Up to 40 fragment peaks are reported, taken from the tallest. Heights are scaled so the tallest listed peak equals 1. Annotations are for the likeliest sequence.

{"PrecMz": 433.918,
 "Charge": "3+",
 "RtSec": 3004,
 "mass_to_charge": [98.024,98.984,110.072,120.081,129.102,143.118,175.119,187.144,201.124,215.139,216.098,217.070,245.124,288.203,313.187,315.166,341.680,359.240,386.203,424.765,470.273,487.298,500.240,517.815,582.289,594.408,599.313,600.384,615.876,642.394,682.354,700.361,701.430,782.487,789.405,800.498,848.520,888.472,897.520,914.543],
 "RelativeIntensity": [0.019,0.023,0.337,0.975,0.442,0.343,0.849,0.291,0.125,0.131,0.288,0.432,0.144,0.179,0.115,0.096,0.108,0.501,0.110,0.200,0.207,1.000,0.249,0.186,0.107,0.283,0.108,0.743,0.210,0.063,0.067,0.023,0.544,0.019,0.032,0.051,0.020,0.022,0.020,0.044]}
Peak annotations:
487.298 y4
175.119 y1
600.384 y5
701.430 y6
359.240 y3
143.118 a2
187.144 internal-TL-CO
216.098 internal-NT
470.273 y4-NH3
288.203 y2
215.139 internal-TL
201.124 internal-VT
313.187 internal-LQA
386.203 b4
599.313 b6
582.289 b6-NH3
315.166 internal-TNV
682.354 b7-H2O
800.498 y7
914.543 y8
700.361 b7
897.520 y8-NH3
782.487 y7-H2O
Candidate: VANTNVTLQALR
Conf.: 99%
Modifications: none | Elemental formula: C55H98N18O18 | Intensity explained: 61% | Backbone bonds with an ion: 8 of 11 | From protein: Sal-like protein 4 (Sall4, Q8BX22) | Order not shown by the fragments: V1-T4

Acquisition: Sample: Mus musculus. Sample conditions: material: nuclear extract; extract: GFP-trap immunoprecipitate. Digested with trypsin. Which instrument and fragmentation? Q Exactive HF-X and HCD.